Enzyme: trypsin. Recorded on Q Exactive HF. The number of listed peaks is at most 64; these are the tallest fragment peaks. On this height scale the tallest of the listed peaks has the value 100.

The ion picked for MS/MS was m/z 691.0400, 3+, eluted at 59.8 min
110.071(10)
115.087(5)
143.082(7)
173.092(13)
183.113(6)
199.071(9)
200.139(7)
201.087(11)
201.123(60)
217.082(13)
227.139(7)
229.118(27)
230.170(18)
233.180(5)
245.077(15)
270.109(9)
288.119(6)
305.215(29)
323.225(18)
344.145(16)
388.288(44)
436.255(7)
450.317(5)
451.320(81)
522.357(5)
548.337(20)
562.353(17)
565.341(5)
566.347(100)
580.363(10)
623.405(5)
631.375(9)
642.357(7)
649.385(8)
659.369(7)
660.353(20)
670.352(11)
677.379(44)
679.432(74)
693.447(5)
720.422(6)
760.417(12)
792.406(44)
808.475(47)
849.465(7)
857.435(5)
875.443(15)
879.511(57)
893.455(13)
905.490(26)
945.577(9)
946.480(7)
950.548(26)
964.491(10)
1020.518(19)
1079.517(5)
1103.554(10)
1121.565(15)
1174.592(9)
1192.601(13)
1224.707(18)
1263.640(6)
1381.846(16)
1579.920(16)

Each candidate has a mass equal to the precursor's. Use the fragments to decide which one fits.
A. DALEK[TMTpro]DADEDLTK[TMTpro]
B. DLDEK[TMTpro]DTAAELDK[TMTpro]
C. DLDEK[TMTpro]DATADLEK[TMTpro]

B, DLDEK[TMTpro]DTAAELDK[TMTpro]. Number of matched b and y ions: 1 for A, 13 for B and 11 for C.

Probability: 99%
Explained peaks: 115.087 internal AA-CO, 143.082 internal AA, 173.092 internal TA, 199.071 internal DT-H2O, 201.087 internal AE, 201.123 a2+, 217.082 internal DT, 229.118 b2+, 245.077 internal DE, 270.109 internal DTA-H2O, 288.119 internal DTA, 305.215 tag ion, 344.145 b3+, 451.320 y1+, 548.337 y2-H2O+, 562.353 internal EK[TMTpro], 566.347 y2+, 631.375 internal K[TMTpro]DT-H2O, 649.385 internal K[TMTpro]DT, 659.369 internal DEK[TMTpro]-H2O, 677.379 internal DEK[TMTpro], 679.432 y3+, 720.422 internal K[TMTpro]DTA, 792.406 internal DEK[TMTpro]D, 808.475 y4+, 879.511 y5+, 905.490 b5+, 950.548 y6+, 1020.518 b6+, 1103.554 b7-H2O+, 1121.565 b7+, 1174.592 b8-H2O+, 1192.601 b8+, 1263.640 b9+